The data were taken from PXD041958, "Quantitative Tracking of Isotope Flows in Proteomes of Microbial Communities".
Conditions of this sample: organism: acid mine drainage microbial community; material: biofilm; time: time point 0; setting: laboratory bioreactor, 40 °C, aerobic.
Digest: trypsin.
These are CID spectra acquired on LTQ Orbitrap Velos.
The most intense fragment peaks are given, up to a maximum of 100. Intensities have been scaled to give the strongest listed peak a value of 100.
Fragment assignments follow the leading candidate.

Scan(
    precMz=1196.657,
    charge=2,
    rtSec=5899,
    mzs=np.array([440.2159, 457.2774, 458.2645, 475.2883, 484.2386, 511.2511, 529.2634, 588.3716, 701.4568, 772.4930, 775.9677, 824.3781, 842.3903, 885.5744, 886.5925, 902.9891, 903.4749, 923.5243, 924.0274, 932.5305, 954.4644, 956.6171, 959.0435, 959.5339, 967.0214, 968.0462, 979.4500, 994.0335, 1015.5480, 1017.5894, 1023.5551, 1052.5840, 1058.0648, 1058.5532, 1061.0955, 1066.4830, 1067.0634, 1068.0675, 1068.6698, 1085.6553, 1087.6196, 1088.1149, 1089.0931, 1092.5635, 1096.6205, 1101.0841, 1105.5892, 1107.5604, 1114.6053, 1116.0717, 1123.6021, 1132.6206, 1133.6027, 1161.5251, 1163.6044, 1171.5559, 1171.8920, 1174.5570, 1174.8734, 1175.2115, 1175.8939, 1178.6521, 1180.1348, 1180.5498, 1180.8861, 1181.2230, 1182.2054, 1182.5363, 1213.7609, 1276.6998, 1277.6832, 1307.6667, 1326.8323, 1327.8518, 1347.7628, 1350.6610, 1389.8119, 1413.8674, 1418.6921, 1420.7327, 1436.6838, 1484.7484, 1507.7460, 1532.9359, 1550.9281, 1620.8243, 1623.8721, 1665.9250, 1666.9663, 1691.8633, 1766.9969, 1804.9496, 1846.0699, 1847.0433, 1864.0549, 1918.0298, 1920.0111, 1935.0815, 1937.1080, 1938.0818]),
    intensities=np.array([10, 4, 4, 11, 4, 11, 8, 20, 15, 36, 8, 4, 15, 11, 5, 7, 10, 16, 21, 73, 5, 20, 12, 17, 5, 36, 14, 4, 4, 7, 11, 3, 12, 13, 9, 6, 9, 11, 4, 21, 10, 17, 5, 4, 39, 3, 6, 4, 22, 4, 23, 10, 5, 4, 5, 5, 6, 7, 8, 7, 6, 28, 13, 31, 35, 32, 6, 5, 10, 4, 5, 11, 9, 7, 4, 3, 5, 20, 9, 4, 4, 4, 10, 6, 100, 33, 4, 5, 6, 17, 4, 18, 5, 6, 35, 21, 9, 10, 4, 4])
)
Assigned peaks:
475.2883  y4
588.3716  y5
701.4568  y6
772.4930  y7
885.5744  y8
956.6171  y9
1085.6553  y10
1213.7609  y11
1326.8323  y12
1413.8674  y13
1550.9281  y14
775.9677  y14++
1766.9969  y16
1864.0549  y17
932.5305  y17++
1935.0815  y18
968.0462  y18++
1017.5894  y19++
1061.0955  y20++
1096.6205  y21++
529.2634  b6
842.3903  b9
979.4500  b10
1066.4830  b11
1307.6667  b13
1436.6838  b14
1507.7460  b15
1620.8243  b16
1691.8633  b17
1804.9496  b18
902.9891  b18++
1918.0298  b19
1023.5551  b20++
1067.0634  b21++
1123.6021  b22++
457.2774  y4-H2O
458.2645  y4-NH3
1532.9359  y14-H2O
1846.0699  y17-H2O
1847.0433  y17-NH3
923.5243  y17-H2O++
924.0274  y17-NH3++
959.0435  y18-H2O++
1052.5840  y20-NH3++
1087.6196  y21-H2O++
1088.1149  y21-NH3++
440.2159  b5-H2O
511.2511  b6-H2O
824.3781  b9-H2O
1418.6921  b14-H2O
1058.0648  b21-H2O++
1058.5532  b21-NH3++
1114.6053  b22-H2O++
Best match: AQ[Deamidated]ASVAPTDHSLKEAIALIQSLK, 98%
Molecular formula: C105H178N28O35; Backbone bonds with an ion: 20 of 22; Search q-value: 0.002; Observed mass: 2391.299 Da